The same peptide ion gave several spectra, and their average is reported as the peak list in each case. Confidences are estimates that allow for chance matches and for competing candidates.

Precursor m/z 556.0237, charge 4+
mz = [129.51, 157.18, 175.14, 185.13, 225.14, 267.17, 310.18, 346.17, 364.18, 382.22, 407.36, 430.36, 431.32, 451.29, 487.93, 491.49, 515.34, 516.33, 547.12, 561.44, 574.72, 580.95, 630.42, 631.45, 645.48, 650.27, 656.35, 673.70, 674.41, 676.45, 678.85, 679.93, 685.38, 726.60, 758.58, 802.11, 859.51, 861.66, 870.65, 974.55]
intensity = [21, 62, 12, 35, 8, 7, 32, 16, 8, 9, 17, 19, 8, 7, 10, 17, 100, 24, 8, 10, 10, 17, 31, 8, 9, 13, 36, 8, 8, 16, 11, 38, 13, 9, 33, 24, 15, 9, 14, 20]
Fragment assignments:
y4	515.34
a2 or y1-H2O	157.18
y18^3	679.93
y17^3	656.35
b2	185.13
y13^2 or y6	758.58
b6^2	310.18
y5	630.42
y14^2	802.11
y4 iso1	516.33
y8	974.55
y7^2	430.36
y15^3	580.95
y7	859.51
y15^2	870.65
y1	175.14
y8^2	487.93
y15-H2O^2	861.66
y11^2	645.48
y5 iso1	631.45
Top candidate: ALAPEHSPETTLDTKDPNER
Estimated confidence: 0.99
Modifications: none
Chemical formula: C93H149N27O36
Calculated monoisotopic mass: 2220.0659 Da
Matched intensity: 71%
Cleavages seen: 10 of 19
Order taken from the database: A1-L2, P4-E5, S7-E9, T10-L12, T14-K15, P17-E19

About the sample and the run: Sample organism: Zea mays. Dissociation method: HCD. MS2 resolution: low (0.5 m/z tolerance).